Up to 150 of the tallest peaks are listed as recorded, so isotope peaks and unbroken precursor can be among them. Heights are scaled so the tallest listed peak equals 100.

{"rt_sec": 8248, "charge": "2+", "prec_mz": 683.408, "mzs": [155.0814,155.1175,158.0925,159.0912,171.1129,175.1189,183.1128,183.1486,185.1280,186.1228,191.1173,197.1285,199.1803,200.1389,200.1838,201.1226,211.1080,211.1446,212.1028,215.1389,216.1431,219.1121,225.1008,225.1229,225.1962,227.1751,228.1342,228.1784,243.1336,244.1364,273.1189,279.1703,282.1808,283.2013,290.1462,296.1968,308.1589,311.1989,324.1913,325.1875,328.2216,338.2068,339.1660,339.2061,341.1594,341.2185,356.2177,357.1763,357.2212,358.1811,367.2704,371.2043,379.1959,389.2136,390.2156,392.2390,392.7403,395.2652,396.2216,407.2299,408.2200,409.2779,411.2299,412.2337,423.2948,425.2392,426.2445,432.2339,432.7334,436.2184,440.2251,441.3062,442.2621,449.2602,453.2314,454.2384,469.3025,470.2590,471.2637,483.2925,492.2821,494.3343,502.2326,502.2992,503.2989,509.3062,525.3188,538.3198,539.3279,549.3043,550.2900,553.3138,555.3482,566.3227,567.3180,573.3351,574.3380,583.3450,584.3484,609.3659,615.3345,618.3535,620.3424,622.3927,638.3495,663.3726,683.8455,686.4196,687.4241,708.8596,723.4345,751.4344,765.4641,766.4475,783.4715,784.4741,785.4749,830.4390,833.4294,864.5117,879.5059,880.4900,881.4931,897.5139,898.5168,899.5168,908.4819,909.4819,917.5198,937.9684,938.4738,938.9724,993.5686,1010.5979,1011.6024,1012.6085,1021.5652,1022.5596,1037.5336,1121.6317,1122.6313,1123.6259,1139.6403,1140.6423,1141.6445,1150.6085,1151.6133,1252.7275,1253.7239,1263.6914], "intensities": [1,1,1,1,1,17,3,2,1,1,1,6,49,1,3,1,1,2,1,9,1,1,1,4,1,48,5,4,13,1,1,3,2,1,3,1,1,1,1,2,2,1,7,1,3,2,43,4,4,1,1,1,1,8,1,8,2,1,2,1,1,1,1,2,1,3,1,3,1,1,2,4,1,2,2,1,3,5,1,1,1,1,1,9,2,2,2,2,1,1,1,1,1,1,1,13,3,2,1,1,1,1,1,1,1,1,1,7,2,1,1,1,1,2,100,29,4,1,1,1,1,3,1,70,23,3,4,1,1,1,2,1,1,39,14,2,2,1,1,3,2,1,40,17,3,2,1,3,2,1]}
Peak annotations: 175.1189 -> y1 +R, 290.1462 -> y2 +D, 389.2136 -> y3 +V, 502.2992 -> y4 +I, 573.3351 -> y5 +A, 686.4196 -> y6 +L, 783.4715 -> y7 +P, 392.2390 -> y7^2, 897.5139 -> y8 +N, 449.2602 -> y8^2, 1010.5979 -> y9 +I, 1139.6403 -> y10 +E, 1252.7275 -> y11 +L, 227.1751 -> b2 +LL, 356.2177 -> b3 +E, 469.3025 -> b4 +I, 583.3450 -> b5 +N, 864.5117 -> b8 +PLA, 158.0925 -> y1-NH3, 273.1189 -> y2-NH3, 371.2043 -> y3-H2O, 765.4641 -> y7-H2O, 766.4475 -> y7-NH3, 879.5059 -> y8-H2O, 880.4900 -> y8-NH3, 993.5686 -> y9-NH3, 1121.6317 -> y10-H2O, 618.3535 -> y11-NH3^2, 338.2068 -> b3-H2O, 566.3227 -> b5-NH3, 663.3726 -> b6-NH3, 199.1803 -> a2, 328.2216 -> a3, 441.3062 -> a4, 555.3482 -> a5, 183.1486 -> internal PL-CO, 185.1280 -> internal LA, 200.1389 -> internal IN-CO, 211.1446 -> internal PL, 212.1028 -> internal NP, 215.1389 -> internal LE-CO, 225.1229 -> internal LE-H2O, 228.1342 -> internal IN, 243.1336 -> internal LE, 282.1808 -> internal PLA, 325.1875 -> internal INP, 339.1660 -> internal EIN-H2O, 357.1763 -> internal EIN, 395.2652 -> internal PLAI, 396.2216 -> internal NPLA, 470.2590 -> internal LEIN, 494.3343 -> internal PLAIV, 200.1838 -> a2 isotope, 216.1431 -> internal LE-CO isotope, 228.1784 -> b2 isotope, 244.1364 -> internal LE isotope, 357.2212 -> b3 isotope, 358.1811 -> internal EIN isotope, 390.2156 -> y3 isotope, 392.7403 -> y7^2 isotope, 471.2637 -> internal LEIN isotope, 503.2989 -> y4 isotope, 574.3380 -> y5 isotope, 584.3484 -> b5 isotope, 687.4241 -> y6 isotope, 784.4741 -> y7 isotope, 785.4749 -> y7 2nd isotope, 881.4931 -> y8-NH3 isotope, 898.5168 -> y8 isotope, 899.5168 -> y8 2nd isotope, 1011.6024 -> y9 isotope, 1012.6085 -> y9 2nd isotope, 1122.6313 -> y10-H2O isotope, 1123.6259 -> y10-H2O 2nd isotope, 1140.6423 -> y10 isotope, 1141.6445 -> y10 2nd isotope, 1253.7239 -> y11 isotope
Possible sequences: {"LLEINPLAIVDR": 0.99}
PTMs: none; Theoretical neutral mass: 1364.8028 Da; Share of listed intensity explained: 89%; Source protein: Succinyl-CoA ligase beta subunit (sucC1, O67330); Location: 188-199; Organism: Aquifex aeolicus; Observed mass: 1364.801 Da; Residues whose order the peaks leave open: none

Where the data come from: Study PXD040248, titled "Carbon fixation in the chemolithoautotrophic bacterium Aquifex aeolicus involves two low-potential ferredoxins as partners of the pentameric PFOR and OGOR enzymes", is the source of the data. The sample material stems from Aquifex aeolicus. The sample: strain: VF5; material: cells; medium: SME mineral medium with thiosulfate under H2/CO2; time: late exponential phase; extract: total protein extract (5% SDS), S-Trap digestion. The proteins had been digested by trypsin. Fragment spectra were generated by HCD and measured on Q Exactive.